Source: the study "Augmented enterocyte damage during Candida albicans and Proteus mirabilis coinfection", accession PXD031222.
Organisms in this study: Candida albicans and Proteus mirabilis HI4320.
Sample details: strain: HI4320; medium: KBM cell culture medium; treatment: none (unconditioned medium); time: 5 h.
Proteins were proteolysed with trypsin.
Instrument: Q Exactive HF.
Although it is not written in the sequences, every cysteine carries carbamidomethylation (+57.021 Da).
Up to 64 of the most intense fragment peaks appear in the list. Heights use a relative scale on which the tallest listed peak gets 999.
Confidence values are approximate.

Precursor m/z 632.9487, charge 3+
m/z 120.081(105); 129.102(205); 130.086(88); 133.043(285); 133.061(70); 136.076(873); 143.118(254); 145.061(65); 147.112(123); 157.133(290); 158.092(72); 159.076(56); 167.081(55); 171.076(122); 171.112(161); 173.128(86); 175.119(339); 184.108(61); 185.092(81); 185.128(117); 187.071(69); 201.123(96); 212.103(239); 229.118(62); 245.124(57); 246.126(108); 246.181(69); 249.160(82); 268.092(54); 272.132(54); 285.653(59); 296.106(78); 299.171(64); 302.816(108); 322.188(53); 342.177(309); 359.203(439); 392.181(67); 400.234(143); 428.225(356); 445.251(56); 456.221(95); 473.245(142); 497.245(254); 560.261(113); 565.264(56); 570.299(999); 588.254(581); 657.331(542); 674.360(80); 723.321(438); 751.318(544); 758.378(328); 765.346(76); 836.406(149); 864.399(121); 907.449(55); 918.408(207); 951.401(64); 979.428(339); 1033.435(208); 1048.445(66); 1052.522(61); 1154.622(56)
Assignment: RDGVCYLDCTSPNPSR, probability 99%
Elemental formula: C76H121N25O28S2 | From protein: Hydrogen peroxide-inducible genes activator (LysR-family transcriptional regulator) (oxyR, B4F1H0) | Protein positions: 251-266 | Protein's organism: Proteus mirabilis | Precursor neutral mass: 1895.824 Da
Labelled peaks: 133.043 -> imm. C(cam); 136.076 -> imm. Y; 158.092 -> y(1)-NH3; 167.081 -> internal SP-H2O; 175.119 -> y(1); 184.108 -> internal PN-CO; 185.092 -> internal SP; 201.123 -> internal LD-CO; 212.103 -> internal PN; 229.118 -> internal LD; 245.124 -> y(2)-NH3; 272.132 -> b(2); 285.653 -> y(5)++; 342.177 -> y(3)-NH3; 359.203 -> y(3); 392.181 -> internal YLD; 428.225 -> b(4); 456.221 -> y(4)-NH3; 473.245 -> y(4); 560.261 -> a(5); 570.299 -> y(5); 588.254 -> b(5); 657.331 -> y(6); 723.321 -> a(6); 751.318 -> b(6); 758.378 -> y(7); 836.406 -> a(7); 864.399 -> b(7); 918.408 -> y(8); 979.428 -> b(8); 1033.435 -> y(9)